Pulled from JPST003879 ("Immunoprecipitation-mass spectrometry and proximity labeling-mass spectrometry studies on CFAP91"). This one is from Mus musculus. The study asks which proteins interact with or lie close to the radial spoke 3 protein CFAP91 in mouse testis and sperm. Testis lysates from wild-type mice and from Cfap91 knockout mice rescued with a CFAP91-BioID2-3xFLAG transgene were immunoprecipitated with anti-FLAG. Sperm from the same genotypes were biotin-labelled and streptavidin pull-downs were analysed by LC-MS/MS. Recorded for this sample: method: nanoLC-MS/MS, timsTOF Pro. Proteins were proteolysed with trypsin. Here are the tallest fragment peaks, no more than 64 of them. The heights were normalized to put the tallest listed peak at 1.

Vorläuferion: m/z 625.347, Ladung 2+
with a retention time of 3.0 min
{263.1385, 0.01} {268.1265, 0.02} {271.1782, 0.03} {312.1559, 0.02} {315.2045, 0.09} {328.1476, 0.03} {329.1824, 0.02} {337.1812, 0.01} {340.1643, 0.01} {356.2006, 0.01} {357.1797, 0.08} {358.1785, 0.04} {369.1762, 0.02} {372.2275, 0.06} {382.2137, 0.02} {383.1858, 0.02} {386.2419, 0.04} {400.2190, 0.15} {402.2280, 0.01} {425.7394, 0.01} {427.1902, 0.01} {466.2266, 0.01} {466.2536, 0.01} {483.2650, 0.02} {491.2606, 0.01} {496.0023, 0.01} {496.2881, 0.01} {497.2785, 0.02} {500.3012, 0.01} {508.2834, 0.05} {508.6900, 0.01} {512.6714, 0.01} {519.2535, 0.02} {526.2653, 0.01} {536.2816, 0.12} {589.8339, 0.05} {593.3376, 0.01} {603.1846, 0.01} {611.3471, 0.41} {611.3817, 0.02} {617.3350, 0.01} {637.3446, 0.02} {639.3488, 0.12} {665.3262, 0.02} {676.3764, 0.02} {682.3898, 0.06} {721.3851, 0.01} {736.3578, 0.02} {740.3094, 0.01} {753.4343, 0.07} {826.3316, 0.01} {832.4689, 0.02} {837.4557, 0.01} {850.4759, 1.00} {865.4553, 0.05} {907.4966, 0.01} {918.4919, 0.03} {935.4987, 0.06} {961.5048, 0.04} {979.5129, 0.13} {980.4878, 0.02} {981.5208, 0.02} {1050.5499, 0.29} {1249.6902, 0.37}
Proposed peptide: AKAEPAAPQAPAK (0.99)
Modifications: none | Chemical formula: C55H92N16O17 | Calculated mass: 1248.6826 Da | Matched intensity: 80% | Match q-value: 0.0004 | Species: Mus musculus | Stretches of unproven order: P8-Q9, P11-K13
What each peak is: 271.18 b3; 315.20 y3; 329.18 internal KAE; 369.18 internal AEPA; 372.23 a4; 382.21 b4-H2O; 383.19 b4-NH3; 386.24 y4; 400.22 b4; 425.74 y9²⁺; 497.28 b5; 536.28 internal PAAPQA; 589.83 y12²⁺; 611.35 y6; 639.35 b7; 682.39 y7; 753.43 y8; 850.48 y9; 935.50 b10; 961.50 y10-H2O; 979.51 y10; 1050.55 y11; 1249.69 prec